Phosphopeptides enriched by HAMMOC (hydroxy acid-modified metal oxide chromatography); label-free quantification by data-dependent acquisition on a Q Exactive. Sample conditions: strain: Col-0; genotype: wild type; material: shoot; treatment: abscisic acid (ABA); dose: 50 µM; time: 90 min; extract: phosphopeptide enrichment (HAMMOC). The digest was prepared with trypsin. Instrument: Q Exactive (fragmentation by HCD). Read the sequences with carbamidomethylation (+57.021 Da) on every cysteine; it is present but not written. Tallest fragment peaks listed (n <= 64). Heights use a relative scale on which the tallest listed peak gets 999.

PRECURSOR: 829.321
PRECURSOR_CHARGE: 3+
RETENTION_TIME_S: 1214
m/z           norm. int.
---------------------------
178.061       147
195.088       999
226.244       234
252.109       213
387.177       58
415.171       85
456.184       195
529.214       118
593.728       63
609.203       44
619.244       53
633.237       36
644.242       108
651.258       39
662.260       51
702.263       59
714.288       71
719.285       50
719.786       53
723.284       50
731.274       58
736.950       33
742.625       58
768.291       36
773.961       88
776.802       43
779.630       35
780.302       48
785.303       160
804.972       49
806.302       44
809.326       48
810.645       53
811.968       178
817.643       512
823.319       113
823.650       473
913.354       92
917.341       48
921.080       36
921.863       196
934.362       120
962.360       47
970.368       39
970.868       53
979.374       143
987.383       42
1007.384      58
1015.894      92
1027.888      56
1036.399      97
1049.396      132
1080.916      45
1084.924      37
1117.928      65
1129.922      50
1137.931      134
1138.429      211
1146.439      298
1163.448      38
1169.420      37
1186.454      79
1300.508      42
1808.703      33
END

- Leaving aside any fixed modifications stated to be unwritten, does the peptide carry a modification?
  Yes, the peptide bears deamidation on N6.

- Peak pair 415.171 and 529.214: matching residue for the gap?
  Between the peaks lies a gap of 114.043, matching asparagine (N), for which the residue mass is 114.043.

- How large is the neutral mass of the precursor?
  2484.941 Da, calculated as (m/z − 1.00728) × 3.

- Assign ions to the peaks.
  456.184 [y4]; 619.244 [y5 +Y]; 934.362 [y8 +SNN]; 1186.454 [y10 +HD]; 593.728 [y10 2+]; 662.260 [y11 2+ +H]; 921.863 [y17 2+]; 979.374 [y18 2+ +N[+0.9840]]; 1036.399 [y19 2+ +N]; 1117.928 [y20 2+ +Y]; 1146.439 [y21 2+ +G]; 195.088 [b2 +GH]; 252.109 [b3 +G]; 415.171 [b4 +Y]; 529.214 [b5 +N]; 644.242 [b6 +N[+0.9840]]; 1049.396 [b11]; 1163.448 [b12 +N]; 1300.508 [b13 +H]; 719.285 [b14 2+ +H]; 776.802 [b15 2+ +D]; 1015.894 [b19 2+]; 917.341 [y8-NH3]; 1169.420 [y10-NH3]; 913.354 [y17-NH3 2+]; 970.368 [y18-H2O 2+]; 970.868 [y18-NH3 2+]; 1027.888 [y19-NH3 2+]; 1137.931 [y21-NH3 2+]; 768.291 [b15-NH3 2+]; 1007.384 [b19-NH3 2+]; 387.177 [a4]; 823.319 [prec-H2O 3+]; 823.650 [prec-NH3 3+]; 719.786 [b14 2+ isotope]; 1138.429 [y21-NH3 2+ isotope]

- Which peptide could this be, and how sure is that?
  {"GHGYNN[+0.9840]GGGYANHHDSNNYHGEN": "near certain"}

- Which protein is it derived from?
  Polyadenylate-binding protein RBP47B (RBP47B, Q0WW84), residues 413 to 435 (other genes whose proteins hold it: 1).